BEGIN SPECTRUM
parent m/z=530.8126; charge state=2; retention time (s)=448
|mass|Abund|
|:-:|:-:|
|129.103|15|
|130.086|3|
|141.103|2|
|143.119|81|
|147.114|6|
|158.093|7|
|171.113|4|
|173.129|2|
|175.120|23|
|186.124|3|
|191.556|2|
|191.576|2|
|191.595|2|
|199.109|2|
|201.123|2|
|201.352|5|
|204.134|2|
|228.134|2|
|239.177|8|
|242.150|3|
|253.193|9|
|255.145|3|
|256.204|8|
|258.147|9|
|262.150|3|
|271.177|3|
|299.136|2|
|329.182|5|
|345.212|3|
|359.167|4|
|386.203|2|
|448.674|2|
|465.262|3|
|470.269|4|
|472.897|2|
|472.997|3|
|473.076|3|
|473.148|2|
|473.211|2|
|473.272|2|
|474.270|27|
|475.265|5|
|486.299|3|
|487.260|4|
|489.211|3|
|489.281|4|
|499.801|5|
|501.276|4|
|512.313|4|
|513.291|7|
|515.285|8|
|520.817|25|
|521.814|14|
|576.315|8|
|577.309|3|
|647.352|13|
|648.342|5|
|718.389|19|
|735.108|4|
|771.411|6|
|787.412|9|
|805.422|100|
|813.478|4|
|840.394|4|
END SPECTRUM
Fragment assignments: y1-NH3 = 158.09 | int(SL-CO) = 173.13 | y1 = 175.12 | int(SL) = 201.12 | int(LN) = 228.13 | b2-NH3 = 239.18 | b2 = 256.20 | y2 = 262.15 | y3-NH3 = 359.17 | y9-H2O 2+ = 465.26 | y9 2+ = 474.27 | y4 = 489.28 | y5 = 576.32 | y6 = 647.35 | y7 = 718.39 | y8-H2O = 787.41 | y8 = 805.42
Possible identities:
* LK(+14.02)SAASLNSR (confidence 0.90)
Theoretical neutral mass: 1059.6037 Da; Precursor error: +6.6 ppm; Share of listed intensity explained: 45%; Bonds covered: 8 of 9; Species: Bos taurus; Measured neutral mass: 1059.611 Da; Residues whose order the peaks leave open: L7-N8

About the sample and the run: Taxon: Homo sapiens. Enzymatic digestion was performed using trypsin. The spectra come from Q Exactive, and fragmentation was by HCD.